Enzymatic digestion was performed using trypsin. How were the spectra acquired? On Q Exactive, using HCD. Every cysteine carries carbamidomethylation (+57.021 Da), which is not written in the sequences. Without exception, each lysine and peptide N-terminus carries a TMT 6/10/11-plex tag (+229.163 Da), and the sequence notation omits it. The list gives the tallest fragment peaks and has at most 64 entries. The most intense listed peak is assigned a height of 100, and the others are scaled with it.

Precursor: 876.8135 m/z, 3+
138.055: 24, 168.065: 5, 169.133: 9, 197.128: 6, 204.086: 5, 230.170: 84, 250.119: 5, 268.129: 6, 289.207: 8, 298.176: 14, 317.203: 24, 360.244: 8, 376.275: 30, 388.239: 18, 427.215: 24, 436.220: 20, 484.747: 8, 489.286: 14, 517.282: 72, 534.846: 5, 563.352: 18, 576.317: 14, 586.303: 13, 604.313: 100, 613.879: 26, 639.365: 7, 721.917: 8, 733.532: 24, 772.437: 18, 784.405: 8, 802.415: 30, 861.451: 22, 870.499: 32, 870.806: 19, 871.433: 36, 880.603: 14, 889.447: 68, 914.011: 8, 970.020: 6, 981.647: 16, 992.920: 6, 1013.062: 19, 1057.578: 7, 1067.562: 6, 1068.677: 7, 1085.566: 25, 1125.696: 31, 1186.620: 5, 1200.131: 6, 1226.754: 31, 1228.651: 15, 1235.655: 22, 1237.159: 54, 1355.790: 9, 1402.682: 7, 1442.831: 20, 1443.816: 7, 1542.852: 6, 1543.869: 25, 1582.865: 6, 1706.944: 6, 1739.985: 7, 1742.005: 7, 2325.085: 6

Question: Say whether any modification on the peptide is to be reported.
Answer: No, none to report.

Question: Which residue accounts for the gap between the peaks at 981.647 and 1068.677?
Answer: The gap equals 87.030 and corresponds to serine (S), which has a residue mass of 87.032.

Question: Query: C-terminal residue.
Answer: K (lysine).

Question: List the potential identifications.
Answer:
#1 SAESPTSPVTSETGSTFKK [secure]

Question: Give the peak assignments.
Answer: y1+ 376.275 | y2+ 733.532 | y3+ 880.603 | y4+ 981.647 | y5+ 1068.677 | y5++ 534.846 | y6+ 1125.696 | y6++ 563.352 | y7+ 1226.754 | y7++ 613.879 | y8+ 1355.790 | y9+ 1442.831 | y9++ 721.917 | y10+ 1543.869 | y10++ 772.437 | y12+ 1739.985 | y12++ 870.499 | y13++ 914.011 | y15++ 1013.062 | b1+ 317.203 | b2+ 388.239 | b3+ 517.282 | b4+ 604.313 | b6+ 802.415 | b7+ 889.447 | b9+ 1085.566 | b10+ 1186.620 | b12+ 1402.682 | b4-H2O+ 586.303 | b6-H2O+ 784.405 | b7-H2O+ 871.433 | b9-H2O+ 1067.562 | a1+ 289.207 | a2+ 360.244 | a3+ 489.286 | a4+ 576.317 | a7+ 861.451 | a9+ 1057.578 | parent-H2O+++ 870.806 | internal PV-CO 169.133 | internal PV 197.128 | internal PVT 298.176 | tag ion 230.170

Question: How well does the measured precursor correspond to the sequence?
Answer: theoretical_mz=876.8160; error=-2.9 ppm.

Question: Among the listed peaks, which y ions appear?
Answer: y1, y2, y3, y4, y5, y6, y7, y8, y9, y10, y12, y13 and y15.